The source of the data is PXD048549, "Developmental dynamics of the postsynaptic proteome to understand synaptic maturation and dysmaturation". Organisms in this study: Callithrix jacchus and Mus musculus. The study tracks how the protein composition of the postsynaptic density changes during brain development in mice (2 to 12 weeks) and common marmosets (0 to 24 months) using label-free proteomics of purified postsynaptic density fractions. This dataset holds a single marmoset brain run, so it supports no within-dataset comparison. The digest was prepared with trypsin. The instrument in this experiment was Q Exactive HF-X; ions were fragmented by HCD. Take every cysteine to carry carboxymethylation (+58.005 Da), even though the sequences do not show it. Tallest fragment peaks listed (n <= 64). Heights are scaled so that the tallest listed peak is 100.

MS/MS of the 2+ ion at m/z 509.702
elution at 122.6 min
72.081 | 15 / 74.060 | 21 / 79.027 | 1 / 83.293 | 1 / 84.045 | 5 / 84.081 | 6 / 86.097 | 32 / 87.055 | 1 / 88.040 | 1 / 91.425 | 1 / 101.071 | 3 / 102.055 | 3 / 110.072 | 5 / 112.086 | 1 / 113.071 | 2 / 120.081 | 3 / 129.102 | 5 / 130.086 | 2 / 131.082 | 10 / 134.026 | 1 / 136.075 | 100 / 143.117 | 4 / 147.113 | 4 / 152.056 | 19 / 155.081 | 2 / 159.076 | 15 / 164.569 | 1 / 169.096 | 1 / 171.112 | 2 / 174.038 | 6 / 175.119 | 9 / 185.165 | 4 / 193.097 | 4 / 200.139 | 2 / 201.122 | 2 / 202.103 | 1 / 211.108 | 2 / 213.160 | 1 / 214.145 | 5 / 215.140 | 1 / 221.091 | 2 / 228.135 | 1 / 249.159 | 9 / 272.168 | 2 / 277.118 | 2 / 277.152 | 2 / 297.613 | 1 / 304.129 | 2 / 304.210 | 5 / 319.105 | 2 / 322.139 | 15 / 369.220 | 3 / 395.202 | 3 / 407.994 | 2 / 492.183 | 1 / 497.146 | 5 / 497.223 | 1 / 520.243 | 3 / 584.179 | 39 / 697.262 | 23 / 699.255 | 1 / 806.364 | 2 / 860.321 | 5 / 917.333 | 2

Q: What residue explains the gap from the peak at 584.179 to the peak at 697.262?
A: Observed difference: 113.083. Matching residue: leucine or isoleucine (L/I). Residue mass: 113.084.

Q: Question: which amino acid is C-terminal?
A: It is arginine (R).

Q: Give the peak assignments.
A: 74.06 is a1, 86.10 is immonium L/I, 112.09 is immonium R-NH3, 131.08 is a2, 136.08 is immonium Y, 159.08 is b2, 175.12 is y1, 193.10 is internal-GY-CO, 201.12 is internal-LS, 221.09 is internal-GY, 249.16 is internal-YL-CO, 277.15 is internal-YL, 304.13 is b3-H2O, 319.11 is y2-NH3, 322.14 is b3, 497.15 is y3, 584.18 is y4, 697.26 is y5, 860.32 is y6

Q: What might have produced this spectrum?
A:
1. TGYLSCCR (high)